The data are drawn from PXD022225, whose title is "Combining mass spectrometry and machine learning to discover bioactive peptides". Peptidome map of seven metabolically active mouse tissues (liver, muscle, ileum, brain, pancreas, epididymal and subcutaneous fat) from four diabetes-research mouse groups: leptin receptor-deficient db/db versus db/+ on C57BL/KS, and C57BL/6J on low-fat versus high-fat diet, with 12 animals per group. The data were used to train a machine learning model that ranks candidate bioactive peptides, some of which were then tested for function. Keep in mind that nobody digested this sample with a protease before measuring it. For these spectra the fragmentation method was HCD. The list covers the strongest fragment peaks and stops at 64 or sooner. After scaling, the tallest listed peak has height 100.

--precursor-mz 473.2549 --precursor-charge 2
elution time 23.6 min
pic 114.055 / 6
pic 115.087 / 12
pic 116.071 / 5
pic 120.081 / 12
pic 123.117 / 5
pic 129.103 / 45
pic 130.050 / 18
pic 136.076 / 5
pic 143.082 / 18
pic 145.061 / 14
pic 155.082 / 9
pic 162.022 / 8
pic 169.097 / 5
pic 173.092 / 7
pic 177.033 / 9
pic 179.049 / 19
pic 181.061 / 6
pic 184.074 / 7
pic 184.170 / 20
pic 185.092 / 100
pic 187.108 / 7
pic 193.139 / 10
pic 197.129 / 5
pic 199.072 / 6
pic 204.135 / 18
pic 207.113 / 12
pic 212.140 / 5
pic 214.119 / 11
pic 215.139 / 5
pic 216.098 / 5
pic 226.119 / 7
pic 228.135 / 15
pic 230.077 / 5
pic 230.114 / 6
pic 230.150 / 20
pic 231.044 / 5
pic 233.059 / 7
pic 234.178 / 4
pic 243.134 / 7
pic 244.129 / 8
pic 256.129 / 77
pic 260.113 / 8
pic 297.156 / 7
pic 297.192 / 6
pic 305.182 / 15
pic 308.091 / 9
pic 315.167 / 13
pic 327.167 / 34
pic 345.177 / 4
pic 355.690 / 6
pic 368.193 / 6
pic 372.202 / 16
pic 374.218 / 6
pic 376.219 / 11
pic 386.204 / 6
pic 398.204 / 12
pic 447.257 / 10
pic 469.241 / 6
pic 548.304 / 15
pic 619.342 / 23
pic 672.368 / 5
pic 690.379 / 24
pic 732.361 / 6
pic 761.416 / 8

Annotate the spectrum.
204.14 y2 +KG | 305.18 y3 +T | 376.22 y4 +A | 447.26 y5 +A | 548.30 y6 +T | 619.34 y7 +A | 690.38 y8 +A | 761.42 y9 +A | 114.06 b1 +[+42.0106]-A | 185.09 b2 +A | 256.13 b3 +A | 327.17 b4 +A | 398.20 b5 +A | 187.11 y2-NH3 | 672.37 y8-H2O | 372.20 y9-H2O^2 | 228.14 a3 | 115.09 internal-AA-CO | 143.08 internal-AA | 155.08 internal-AT-H2O | 173.09 internal-AT | 212.14 internal-TK-H2O | 214.12 internal-AAA | 226.12 internal-AAT-H2O | 230.15 internal-TK | 244.13 internal-AAT | 315.17 internal-AAAT | 345.18 internal-TAAT

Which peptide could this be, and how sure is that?
[+42.0106]-AAAAATAATKG
Assignment confidence: 0.99

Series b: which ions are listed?
b1, b2, b3, b4 and b5.

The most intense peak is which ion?
m/z: 185.092 | Ion: b2 | Description: the first 2 residues (AA), charge 1+